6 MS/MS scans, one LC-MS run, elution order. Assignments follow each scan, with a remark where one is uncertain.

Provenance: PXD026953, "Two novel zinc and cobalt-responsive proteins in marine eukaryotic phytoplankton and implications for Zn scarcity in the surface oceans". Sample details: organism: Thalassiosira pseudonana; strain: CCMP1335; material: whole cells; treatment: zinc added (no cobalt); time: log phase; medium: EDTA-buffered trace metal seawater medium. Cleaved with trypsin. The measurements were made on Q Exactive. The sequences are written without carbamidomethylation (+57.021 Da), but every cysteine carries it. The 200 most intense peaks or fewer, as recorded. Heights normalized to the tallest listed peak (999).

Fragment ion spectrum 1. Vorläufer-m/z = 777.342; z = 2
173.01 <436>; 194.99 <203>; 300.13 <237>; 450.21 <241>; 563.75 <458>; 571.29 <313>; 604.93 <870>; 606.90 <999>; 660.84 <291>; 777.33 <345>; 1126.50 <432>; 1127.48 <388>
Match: QGGGQPPMDDPNQGR (confidence 60%)
Explained peaks: 300.13 b4 | 563.75 y10++ | 571.29 y5 | 1126.50 y10

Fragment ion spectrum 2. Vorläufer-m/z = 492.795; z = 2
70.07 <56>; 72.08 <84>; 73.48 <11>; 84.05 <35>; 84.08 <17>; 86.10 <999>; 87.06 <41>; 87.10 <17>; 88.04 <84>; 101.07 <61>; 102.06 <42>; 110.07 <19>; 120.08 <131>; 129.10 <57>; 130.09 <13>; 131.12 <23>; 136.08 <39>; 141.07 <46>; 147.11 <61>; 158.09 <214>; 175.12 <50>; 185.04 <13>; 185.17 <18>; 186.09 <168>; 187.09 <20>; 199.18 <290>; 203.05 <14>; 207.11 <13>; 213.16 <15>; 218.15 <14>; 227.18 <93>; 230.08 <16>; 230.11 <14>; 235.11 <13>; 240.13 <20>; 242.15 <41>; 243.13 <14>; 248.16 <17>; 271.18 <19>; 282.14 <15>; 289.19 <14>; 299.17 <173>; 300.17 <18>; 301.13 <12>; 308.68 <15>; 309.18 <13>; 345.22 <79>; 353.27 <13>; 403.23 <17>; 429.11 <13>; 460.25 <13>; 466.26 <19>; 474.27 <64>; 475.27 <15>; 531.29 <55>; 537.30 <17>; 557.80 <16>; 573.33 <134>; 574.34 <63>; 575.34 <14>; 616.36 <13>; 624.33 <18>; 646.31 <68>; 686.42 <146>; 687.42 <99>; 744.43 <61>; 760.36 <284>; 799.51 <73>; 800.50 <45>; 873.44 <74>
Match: NALLVANAAK (confidence 99%)
Explained peaks: 72.08 imm(V) | 84.08 imm(K-NH3) | 86.10 imm(L/I) | 87.06 a1 | 87.10 imm(L/I) 13C | 129.10 y1-H2O | 130.09 y1-NH3 | 147.11 y1 | 158.09 a2 | 185.17 int LV-CO | 186.09 b2 | 187.09 b2 13C | 199.18 int LL-CO | 213.16 int LV | 218.15 y2 | 227.18 int LL | 271.18 a3 | 282.14 b3-NH3 | 289.19 y3 | 299.17 b3 | 300.17 b3 13C | 403.23 y4 | 474.27 y5 | 475.27 y5 13C | 573.33 y6 | 574.34 y6 13C | 575.34 y6 13C2 | 686.42 y7 | 687.42 y7 13C | 799.51 y8

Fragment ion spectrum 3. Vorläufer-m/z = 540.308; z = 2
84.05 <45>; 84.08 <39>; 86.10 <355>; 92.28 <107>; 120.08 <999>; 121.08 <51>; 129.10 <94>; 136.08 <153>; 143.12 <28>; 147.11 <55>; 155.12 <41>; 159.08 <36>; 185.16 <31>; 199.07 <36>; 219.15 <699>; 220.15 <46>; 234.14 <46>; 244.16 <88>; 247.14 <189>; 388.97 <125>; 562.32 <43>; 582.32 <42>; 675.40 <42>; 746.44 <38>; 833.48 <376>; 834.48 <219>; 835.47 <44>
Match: FVSALNTISK (confidence 99%)
Explained peaks: 84.08 imm(K-NH3) | 86.10 imm(L/I) | 120.08 imm(F) | 121.08 imm(F) 13C | 129.10 y1-H2O | 147.11 y1 | 159.08 int SA | 219.15 a2 | 220.15 a2 13C | 234.14 y2 | 247.14 b2 | 562.32 y5 | 675.40 y6 | 746.44 y7 | 833.48 y8 | 834.48 y8 13C | 835.47 y8 13C2

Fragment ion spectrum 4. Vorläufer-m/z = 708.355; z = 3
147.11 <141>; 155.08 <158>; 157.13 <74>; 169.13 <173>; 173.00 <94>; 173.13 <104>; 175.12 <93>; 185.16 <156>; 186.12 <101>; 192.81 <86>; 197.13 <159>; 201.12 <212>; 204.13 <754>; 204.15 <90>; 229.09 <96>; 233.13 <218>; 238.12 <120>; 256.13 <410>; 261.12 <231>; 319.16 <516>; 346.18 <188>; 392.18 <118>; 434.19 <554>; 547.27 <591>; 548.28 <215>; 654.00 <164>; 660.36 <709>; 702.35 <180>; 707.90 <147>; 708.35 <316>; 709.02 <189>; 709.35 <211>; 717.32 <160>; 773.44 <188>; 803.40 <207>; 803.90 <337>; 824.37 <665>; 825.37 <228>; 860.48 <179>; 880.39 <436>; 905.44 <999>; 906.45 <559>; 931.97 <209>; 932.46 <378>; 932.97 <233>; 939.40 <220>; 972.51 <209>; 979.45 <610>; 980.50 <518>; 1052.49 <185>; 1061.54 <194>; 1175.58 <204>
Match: YPGTVTADKESNSLIIDDGK (confidence 99%)
Explained peaks: 147.11 y1 | 155.08 int PG | 173.13 int TV-CO | 186.12 y2-H2O | 201.12 int TV | 204.13 y2 | 233.13 a2 | 238.12 int PGT-H2O | 256.13 int PGT | 261.12 b2 | 319.16 y3 | 434.19 y4 | 547.27 y5 | 548.28 y5 13C | 654.00 y19+++ | 660.36 y6 | 702.35 parent-H2O+++ | 773.44 y7 | 803.40 y15++ | 803.90 y15++ 13C | 860.48 y8 | 931.97 y18++ | 932.46 y18++ 13C | 932.97 y18++ 13C2 | 980.50 y19++ | 1061.54 y10

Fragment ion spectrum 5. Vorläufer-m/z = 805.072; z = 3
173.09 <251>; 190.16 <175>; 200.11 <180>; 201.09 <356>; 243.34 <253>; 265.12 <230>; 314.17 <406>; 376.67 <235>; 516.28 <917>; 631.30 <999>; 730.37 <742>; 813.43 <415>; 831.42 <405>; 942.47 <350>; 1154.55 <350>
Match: EALMTTVHAVTATQQTVDGPSQK (confidence 90%)
Explained peaks: 173.09 a2 | 201.09 b2 | 314.17 b3 | 516.28 y5 | 631.30 y6 | 730.37 y7 | 831.42 y8

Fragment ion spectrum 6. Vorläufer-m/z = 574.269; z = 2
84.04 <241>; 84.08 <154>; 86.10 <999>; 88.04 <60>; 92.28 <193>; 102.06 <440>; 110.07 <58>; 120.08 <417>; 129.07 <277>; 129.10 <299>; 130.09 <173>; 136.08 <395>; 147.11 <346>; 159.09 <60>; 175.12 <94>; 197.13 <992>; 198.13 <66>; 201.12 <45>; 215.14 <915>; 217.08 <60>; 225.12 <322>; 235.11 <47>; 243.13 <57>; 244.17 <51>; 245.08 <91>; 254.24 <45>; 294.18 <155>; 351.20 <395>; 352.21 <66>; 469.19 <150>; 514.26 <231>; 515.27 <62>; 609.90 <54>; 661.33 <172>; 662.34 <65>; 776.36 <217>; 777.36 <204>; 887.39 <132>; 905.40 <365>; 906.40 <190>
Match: EIEDFYGFK (confidence 99%)
Explained peaks: 84.04 imm(E-H2O) | 84.08 imm(K-NH3) | 86.10 imm(L/I) | 88.04 imm(D) | 102.06 a1 | 120.08 imm(F) | 129.10 y1-H2O | 130.09 y1-NH3 | 136.08 imm(Y) | 147.11 y1 | 215.14 a2 | 217.08 int ED-CO | 225.12 b2-H2O | 243.13 b2 | 245.08 int ED | 294.18 y2 | 351.20 y3 | 352.21 y3 13C | 469.19 b4-H2O | 514.26 y4 | 515.27 y4 13C | 661.33 y5 | 662.34 y5 13C | 776.36 y6 | 777.36 y6 13C | 887.39 y7-H2O | 905.40 y7 | 906.40 y7 13C